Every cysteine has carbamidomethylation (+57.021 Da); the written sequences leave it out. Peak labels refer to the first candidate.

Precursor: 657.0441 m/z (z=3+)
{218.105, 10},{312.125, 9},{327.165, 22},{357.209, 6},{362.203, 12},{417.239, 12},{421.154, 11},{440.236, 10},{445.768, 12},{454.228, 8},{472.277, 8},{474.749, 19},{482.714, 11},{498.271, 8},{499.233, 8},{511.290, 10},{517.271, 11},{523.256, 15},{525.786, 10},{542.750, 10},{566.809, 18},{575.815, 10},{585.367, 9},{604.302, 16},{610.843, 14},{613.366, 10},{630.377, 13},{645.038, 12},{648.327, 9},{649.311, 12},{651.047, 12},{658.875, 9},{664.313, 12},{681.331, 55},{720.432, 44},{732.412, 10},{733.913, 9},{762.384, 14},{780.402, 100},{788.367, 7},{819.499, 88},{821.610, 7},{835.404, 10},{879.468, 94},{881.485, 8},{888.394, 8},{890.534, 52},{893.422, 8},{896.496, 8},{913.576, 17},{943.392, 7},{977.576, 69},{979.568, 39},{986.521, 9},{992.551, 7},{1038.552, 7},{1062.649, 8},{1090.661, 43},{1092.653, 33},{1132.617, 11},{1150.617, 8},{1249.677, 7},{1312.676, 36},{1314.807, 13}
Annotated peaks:
mz,ion
440.236,b(9)(2+)
445.768,y(7)(2+)
472.277,int SAVK[hydroxyisobutyryl]
523.256,b(5)
566.809,b(12)-H2O(2+)
575.815,b(12)(2+)
651.047,prec-H2O(3+)
664.313,b(7)-NH3
681.331,b(7)
720.432,y(5)
732.412,b(14)(2+)
762.384,b(8)-H2O
780.402,b(8)
819.499,y(6)
879.468,b(9)
890.534,y(7)
913.576,y(8)-CH4SO
977.576,y(8)
992.551,b(10)
1090.661,y(9)
1132.617,b(12)-H2O
1150.617,b(12)
1249.677,b(13)
Candidate: LSHANSAVVLSAVK[hydroxyisobutyryl]VLM[Oxidation]K [0.90]
Modifications: hydroxyisobutyrylation on K14 and oxidation on M17
Theoretical neutral mass: 1968.1078 Da
Precursor mass error: +1.4 ppm
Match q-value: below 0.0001
Neutral mass: 1968.110 Da

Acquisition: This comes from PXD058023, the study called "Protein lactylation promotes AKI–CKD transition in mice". The sample under study is from Mus musculus. Sample details: material: kidney. The protease used was trypsin. The mass spectrometer used for acquisition was timsTOF Pro. The peak lists were processed by MaxQuant, which moves fragments of known charge to their 1+ m/z.